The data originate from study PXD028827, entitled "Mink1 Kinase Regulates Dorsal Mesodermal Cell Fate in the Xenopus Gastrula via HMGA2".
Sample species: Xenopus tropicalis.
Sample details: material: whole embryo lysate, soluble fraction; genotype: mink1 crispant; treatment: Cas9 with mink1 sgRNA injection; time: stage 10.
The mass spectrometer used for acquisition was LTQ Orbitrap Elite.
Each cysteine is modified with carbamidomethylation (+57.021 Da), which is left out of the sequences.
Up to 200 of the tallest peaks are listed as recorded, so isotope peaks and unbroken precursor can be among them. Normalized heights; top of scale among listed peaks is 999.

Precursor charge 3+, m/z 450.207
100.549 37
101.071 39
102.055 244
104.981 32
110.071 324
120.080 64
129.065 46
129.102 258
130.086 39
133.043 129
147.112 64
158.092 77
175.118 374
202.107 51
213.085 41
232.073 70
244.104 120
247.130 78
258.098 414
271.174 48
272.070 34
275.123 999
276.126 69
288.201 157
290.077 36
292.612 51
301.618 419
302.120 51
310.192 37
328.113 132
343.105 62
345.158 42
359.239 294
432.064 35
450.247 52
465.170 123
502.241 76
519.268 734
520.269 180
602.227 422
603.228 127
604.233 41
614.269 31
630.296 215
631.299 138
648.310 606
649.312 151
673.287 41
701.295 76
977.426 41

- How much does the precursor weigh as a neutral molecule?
  1347.599 Da, from (m/z − 1.00728) × 3.

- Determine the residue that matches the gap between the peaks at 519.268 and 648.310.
  The difference is 129.042, which corresponds to glutamate (E), residue mass 129.043.

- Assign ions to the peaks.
  102.055 [imm E], 110.071 [imm H], 133.043 [imm C(cam)], 158.092 [y1-NH3], 175.118 [y1], 213.085 [internal PD], 232.073 [internal CA], 244.104 [b4++], 247.130 [a2], 271.174 [y2-NH3], 272.070 [internal EC-H2O], 275.123 [b2], 276.126 [b2 isotope], 288.201 [y2], 290.077 [internal EC], 292.612 [b5-H2O++], 301.618 [b5++], 302.120 [b5++ isotope], 328.113 [internal PDD], 345.158 [internal CAL], 359.239 [y3], 465.170 [internal HPDD], 502.241 [y4-NH3], 519.268 [y4], 520.269 [y4 isotope], 602.227 [b5], 603.228 [b5 isotope], 604.233 [b5 2nd isotope], 630.296 [y5-H2O], 631.299 [y5-H2O isotope], 648.310 [y5], 649.312 [y5 isotope], 701.295 [b6], 977.426 [y8]

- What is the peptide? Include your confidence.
  HHPDDVECALR
Assignment confidence: confident

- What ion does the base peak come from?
  For m/z 275.123, the assignment is b2: the first 2 residues (HH), charge 1+.